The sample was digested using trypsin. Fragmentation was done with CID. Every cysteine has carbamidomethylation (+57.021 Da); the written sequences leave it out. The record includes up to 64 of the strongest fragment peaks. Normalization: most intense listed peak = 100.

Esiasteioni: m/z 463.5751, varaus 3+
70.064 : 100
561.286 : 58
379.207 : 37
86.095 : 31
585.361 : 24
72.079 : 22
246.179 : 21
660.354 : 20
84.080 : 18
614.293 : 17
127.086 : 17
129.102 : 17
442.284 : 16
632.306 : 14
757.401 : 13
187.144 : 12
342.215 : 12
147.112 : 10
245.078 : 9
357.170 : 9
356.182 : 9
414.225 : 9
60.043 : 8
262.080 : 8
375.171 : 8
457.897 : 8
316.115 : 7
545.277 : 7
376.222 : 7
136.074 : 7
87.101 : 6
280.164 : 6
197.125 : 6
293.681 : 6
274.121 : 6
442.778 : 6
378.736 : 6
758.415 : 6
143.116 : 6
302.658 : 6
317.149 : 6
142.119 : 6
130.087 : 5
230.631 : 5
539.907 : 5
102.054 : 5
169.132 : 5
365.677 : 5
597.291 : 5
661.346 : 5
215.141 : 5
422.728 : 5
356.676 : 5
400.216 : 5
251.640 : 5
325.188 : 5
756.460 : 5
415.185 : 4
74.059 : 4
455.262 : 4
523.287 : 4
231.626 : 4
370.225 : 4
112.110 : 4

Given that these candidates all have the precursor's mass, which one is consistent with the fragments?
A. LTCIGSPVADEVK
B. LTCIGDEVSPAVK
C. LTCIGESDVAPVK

The answer is LTCIGSPVADEVK, option A.

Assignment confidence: confident
Peak assignments: 70.064: imm P | 561.286: y5 | 379.207: y7^2 | 86.095: imm L/I | 72.079: imm V | 246.179: y2 | 660.354: y6 | 84.080: imm K-NH3 | 614.293: b6-H2O | 129.102: y1-H2O | 632.306: b6 | 757.401: y7 | 187.144: a2 | 147.112: y1 | 245.078: internal DE | 60.043: imm S | 375.171: b3 | 457.897: parent-NH3^3 | 316.115: internal ADE | 545.277: b5 | 197.125: b2-H2O | 274.121: internal CI | 130.087: y1-NH3 | 102.054: imm E | 215.141: b2 | 422.728: y8^2 | 74.059: y1^2